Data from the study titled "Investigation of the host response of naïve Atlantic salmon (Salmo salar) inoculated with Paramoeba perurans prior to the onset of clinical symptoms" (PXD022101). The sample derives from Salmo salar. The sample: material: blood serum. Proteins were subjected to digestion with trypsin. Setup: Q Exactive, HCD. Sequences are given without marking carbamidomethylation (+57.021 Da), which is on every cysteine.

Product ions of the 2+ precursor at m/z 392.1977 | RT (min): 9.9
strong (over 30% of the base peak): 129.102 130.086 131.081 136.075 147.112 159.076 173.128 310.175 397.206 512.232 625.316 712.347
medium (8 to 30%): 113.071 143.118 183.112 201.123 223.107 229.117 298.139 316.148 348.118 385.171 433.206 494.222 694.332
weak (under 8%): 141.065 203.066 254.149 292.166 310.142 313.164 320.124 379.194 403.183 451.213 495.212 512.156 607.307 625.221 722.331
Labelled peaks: 129.10 = y1-H2O; 130.09 = y1-NH3; 131.08 = a2; 136.08 = imm Y; 141.07 = b2-H2O; 147.11 = y1; 159.08 = b2; 173.13 = internal SI-CO; 183.11 = internal SI-H2O; 201.12 = internal SI; 203.07 = internal DS; 229.12 = internal ID; 254.15 = b3-H2O; 292.17 = y2-H2O; 298.14 = internal SID-H2O; 310.18 = y2; 313.16 = y5 2+; 316.15 = internal SID; 379.19 = y3-H2O; 397.21 = y3; 403.18 = internal SIDS; 494.22 = y4-H2O; 512.23 = y4; 607.31 = y5-H2O; 625.32 = y5; 694.33 = y6-H2O; 712.35 = y6
Candidates: {"ASIDSYK": "99%"}
Calculated mass: 782.3810 Da
Error: -0.2 ppm
Matched intensity: 88%
Bond coverage: 6 of 6
Measured neutral mass: 782.381 Da
Order taken from the database: none